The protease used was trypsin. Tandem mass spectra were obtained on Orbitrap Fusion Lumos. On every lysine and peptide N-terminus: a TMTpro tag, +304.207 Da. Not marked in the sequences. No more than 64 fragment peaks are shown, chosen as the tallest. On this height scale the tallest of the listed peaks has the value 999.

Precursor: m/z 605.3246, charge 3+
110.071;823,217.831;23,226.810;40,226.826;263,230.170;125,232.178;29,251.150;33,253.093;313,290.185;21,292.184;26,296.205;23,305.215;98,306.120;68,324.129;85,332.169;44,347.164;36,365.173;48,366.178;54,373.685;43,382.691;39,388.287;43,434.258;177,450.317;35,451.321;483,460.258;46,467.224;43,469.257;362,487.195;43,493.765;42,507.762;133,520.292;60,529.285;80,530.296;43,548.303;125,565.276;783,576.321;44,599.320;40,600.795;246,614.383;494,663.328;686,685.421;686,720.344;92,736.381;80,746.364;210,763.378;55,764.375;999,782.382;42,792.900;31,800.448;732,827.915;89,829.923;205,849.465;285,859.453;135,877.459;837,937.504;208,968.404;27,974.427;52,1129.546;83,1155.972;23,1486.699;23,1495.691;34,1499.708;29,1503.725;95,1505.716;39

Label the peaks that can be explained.
451.321: y1 +K
614.383: y2 +Y
685.421: y3 +A
800.448: y4 +D
937.504: y5 +H
469.257: y5^2+
576.321: y7^2+ +TL
434.258: b1 +E
548.303: b2 +N
663.328: b3 +D
764.375: b4 +T
877.459: b5 +L
507.762: b6^2+ +H
1129.546: b7 +D
565.276: b7^2+
600.795: b8^2+ +A
746.364: b4-H2O
859.453: b5-H2O
736.381: a4
849.465: a5
599.320: p-H2O^3+
251.150: LH internal
253.093: HD internal
324.129: HDA internal
366.178: LHD internal
467.224: DTLH internal
487.195: HDAY internal
110.071: immonium H
305.215: cleaved tag

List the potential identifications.
ENDTLHDAYK, probability 99%

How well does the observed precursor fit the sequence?
With a calculated m/z of 605.3241, the error comes to +0.9 ppm.

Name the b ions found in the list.
b1, b2, b3, b4, b5, b6, b7 and b8.

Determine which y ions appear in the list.
y1, y2, y3, y4, y5 and y7.